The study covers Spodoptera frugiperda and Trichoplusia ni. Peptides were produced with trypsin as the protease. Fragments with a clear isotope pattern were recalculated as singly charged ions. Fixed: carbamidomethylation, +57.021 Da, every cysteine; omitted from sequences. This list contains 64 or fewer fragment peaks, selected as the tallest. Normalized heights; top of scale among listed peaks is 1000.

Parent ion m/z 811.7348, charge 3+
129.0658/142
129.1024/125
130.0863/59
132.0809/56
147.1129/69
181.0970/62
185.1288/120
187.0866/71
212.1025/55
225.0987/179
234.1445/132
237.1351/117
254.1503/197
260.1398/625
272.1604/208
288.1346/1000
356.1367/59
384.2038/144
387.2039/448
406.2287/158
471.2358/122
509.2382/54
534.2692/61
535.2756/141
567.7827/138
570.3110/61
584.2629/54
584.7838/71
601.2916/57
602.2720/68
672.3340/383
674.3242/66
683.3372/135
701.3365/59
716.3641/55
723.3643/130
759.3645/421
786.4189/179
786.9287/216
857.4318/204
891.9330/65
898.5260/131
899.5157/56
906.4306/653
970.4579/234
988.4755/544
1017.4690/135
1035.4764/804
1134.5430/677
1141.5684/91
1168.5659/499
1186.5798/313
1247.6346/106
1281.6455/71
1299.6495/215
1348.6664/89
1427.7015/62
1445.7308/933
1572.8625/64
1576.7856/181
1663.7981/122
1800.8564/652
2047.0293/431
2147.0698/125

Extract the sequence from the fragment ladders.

For precursor m/z 811.7348 and charge 3+: neutral mass 2432.183 Da.

y series from the C-terminal end, starting value H2O + H+ (19.018):
y1 147.1129: +128.0951 = K
y2 234.1445: +87.0316 = S
y4 406.2287: +172.0842 = maybe A + T; order not shown
y5 535.2756: +129.0469 = E
y6 672.3340: +137.0584 = H
y7 759.3645: +87.0305 = S
y8 906.4306: +147.0661 = F
y9 1035.4764: +129.0458 = E
y10 1134.5430: +99.0666 = V
y11 1247.6346: +113.0916 = L/I
y12 1348.6664: +101.0318 = T
y13 1445.7308: +97.0644 = P
y14 1576.7856: +131.0548 = M
y15 1663.7981: +87.0125 = S
y16 1800.8564: +137.0583 = H
The last y ion falls 632.33 short of MH+, which corresponds to a gap of unknown composition

Series: b; read from: N-terminus; start: a proton (1.007):
b2 288.1346: +287.1273 = maybe M + R, or T + W; order not shown
b3 387.2039: +99.0693 = V
b4 534.2692: +147.0653 = F
b 857.4318: +323.1626 = a gap of unknown composition
b 988.4755: +131.0437 = M
b 1186.5798: +198.1043 = maybe P + T; order not shown
b 1299.6495: +113.0697 = L/I

The complement of y 1800.8564 lies 99.07 from b 534.2692: V

What the steps support is [287.1273]VFVHSMPTLVEFSHE[172.0842]SK; they leave the rest open. Mass does not tell L from I, so L stands for either.

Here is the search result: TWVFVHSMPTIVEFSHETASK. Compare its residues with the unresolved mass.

- TW: calculated 287.127, observed 287.1273
- TA: calculated 172.085, observed 172.0842
The peptide's calculated mass is 2432.183 Da.

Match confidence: 0.99
Fragment ions:
| m/z | ion |
|---|---|
| 129.1024 | y1-H2O+ |
| 130.0863 | y1-NH3+ |
| 147.1129 | y1+ |
| 225.0987 | internal HS |
| 234.1445 | y2+ |
| 237.1351 | internal VH |
| 260.1398 | a2+ |
| 288.1346 | b2+ |
| 356.1367 | internal HSM |
| 384.2038 | internal FVH |
| 387.2039 | b3+ |
| 406.2287 | y4+ |
| 471.2358 | internal FVHS |
| 509.2382 | y9-H2O++ |
| 534.2692 | b4+ |
| 535.2756 | y5+ |
| 567.7827 | y10++ |
| 584.7838 | b10-H2O++ |
| 672.3340 | y6+ |
| 723.3643 | y13++ |
| 759.3645 | y7+ |
| 857.4318 | b7+ |
| 891.9330 | y16-H2O++ |
| 906.4306 | y8+ |
| 970.4579 | b8-H2O+ |
| 988.4755 | b8+ |
| 1017.4690 | y9-H2O+ |
| 1035.4764 | y9+ |
| 1134.5430 | y10+ |
| 1168.5659 | b10-H2O+ |
| 1186.5798 | b10+ |
| 1247.6346 | y11+ |
| 1281.6455 | b11-H2O+ |
| 1299.6495 | b11+ |
| 1348.6664 | y12+ |
| 1427.7015 | y13-H2O+ |
| 1445.7308 | y13+ |
| 1576.7856 | y14+ |
| 1663.7981 | y15+ |
| 1800.8564 | y16+ |
| 2047.0293 | y18+ |